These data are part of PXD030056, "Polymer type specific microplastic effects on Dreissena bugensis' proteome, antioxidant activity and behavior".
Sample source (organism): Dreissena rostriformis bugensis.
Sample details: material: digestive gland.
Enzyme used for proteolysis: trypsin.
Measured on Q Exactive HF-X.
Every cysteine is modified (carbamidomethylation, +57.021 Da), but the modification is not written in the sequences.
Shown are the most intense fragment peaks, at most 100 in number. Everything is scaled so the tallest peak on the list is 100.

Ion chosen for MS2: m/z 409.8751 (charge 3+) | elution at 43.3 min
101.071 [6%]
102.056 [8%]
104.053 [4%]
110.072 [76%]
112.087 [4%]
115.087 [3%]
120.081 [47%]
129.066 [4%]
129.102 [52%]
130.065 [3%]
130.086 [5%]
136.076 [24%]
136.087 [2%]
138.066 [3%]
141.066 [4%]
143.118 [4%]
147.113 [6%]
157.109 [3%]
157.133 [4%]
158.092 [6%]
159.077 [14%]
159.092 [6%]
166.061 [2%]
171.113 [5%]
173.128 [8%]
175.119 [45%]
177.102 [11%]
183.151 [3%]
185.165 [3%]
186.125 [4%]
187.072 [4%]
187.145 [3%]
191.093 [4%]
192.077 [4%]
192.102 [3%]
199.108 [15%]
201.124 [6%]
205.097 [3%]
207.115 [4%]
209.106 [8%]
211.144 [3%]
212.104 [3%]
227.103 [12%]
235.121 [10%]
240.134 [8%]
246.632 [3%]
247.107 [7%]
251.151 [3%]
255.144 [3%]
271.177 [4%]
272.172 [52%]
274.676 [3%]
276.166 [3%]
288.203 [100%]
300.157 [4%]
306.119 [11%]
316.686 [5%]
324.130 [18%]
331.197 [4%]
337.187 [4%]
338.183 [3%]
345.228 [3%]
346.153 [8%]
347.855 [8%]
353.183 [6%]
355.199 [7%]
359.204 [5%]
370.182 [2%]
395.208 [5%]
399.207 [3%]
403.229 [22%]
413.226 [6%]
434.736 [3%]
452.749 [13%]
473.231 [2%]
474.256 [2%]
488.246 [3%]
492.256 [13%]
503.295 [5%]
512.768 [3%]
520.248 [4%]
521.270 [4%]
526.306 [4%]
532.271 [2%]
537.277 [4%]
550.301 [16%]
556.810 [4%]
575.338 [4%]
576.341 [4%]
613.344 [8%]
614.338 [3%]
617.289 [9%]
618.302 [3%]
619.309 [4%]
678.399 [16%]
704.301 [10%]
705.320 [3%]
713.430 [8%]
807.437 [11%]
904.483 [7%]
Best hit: DAHPEKFDIR
Certainty: very high, 99%
Mods: none
Share of listed intensity explained: 55%
Backbone bonds with an ion: 8 of 9
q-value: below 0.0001
Observed mass: 1226.603 Da
Residues the ladder does not order: D1-A2
Labelled peaks: 175.119 y1; 288.203 y2; 403.229 y3; 550.301 y4; 678.399 y5; 807.437 y6; 904.483 y7; 452.749 y7(2+); 347.855 y8(3+); 187.072 b2; 324.130 b3; 157.109 y1-H2O; 158.092 y1-NH3; 271.177 y2-NH3; 512.768 y8-NH3(2+); 306.119 b3-H2O; 159.077 a2; 199.108 PE-CO internal; 209.106 AH internal; 227.103 PE internal; 235.121 HP internal; 337.187 PEK-H2O internal; 355.199 PEK internal; 492.256 HPEK internal; 617.289 PEKFD internal; 102.056 imm(E); 110.072 imm(H); 112.087 imm(R-NH3); 120.081 imm(F)